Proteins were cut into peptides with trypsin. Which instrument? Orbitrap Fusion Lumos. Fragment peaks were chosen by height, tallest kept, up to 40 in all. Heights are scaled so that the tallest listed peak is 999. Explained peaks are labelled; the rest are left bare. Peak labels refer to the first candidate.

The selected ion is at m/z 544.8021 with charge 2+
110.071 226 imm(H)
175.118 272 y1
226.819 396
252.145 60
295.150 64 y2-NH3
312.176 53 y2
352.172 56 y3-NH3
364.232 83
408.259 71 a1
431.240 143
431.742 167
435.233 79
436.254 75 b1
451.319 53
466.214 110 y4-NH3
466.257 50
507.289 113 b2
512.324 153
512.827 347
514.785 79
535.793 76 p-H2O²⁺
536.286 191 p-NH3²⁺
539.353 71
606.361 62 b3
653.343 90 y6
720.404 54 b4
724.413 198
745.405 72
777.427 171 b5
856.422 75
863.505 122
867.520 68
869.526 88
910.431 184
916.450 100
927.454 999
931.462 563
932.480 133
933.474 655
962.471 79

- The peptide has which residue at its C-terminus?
  R = arginine.

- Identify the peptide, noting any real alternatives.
  #1 (tmtpro)-MAVNGHR (confident, 99%)

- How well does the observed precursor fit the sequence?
  With a calculated m/z of 544.8013, the error comes to +1.4 ppm.

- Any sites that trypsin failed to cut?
  No.